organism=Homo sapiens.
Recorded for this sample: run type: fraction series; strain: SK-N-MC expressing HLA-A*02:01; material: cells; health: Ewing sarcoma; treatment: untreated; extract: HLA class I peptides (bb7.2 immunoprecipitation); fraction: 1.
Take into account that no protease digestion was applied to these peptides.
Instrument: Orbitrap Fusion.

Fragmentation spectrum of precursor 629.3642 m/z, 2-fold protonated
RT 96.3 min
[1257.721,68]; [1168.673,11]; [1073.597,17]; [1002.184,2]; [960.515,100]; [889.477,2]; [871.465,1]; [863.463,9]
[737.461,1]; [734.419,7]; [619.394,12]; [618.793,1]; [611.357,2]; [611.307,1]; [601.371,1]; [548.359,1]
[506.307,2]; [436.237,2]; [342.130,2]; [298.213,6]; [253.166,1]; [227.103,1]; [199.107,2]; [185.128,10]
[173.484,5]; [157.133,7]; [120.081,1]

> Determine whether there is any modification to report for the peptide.
No, none to report.

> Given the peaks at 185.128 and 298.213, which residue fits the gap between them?
The spacing comes out at 113.085. That corresponds to leucine or isoleucine (L/I), residue mass 113.084.

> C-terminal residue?
It is alanine (A).

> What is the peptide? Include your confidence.
ALLPEDLRFLA
Certainty: 0.99
Also possible: n/a

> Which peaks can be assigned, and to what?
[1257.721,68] [precursor]; [1168.673,11] [b10]; [1073.597,17] [y9]; [1002.184,2] [?]; [960.515,100] [y8]; [889.477,2] [?]; [871.465,1] [?]; [863.463,9] [y7]
[737.461,1] [?]; [734.419,7] [y6]; [619.394,12] [y5]; [618.793,1] [?]; [611.357,2] [?]; [611.307,1] [?]; [601.371,1] [?]; [548.359,1] [?]
[506.307,2] [y4]; [436.237,2] [?]; [342.130,2] [int(PED)]; [298.213,6] [b3]; [253.166,1] [?]; [227.103,1] [int(PE)]; [199.107,2] [int(PE-CO)]; [185.128,10] [b2]
[173.484,5] [?]; [157.133,7] [a2]; [120.081,1] [immonium F]

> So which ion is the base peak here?
Ion y8 is the peak at m/z 960.515: the last 8 residues (PEDLRFLA), charge 1+.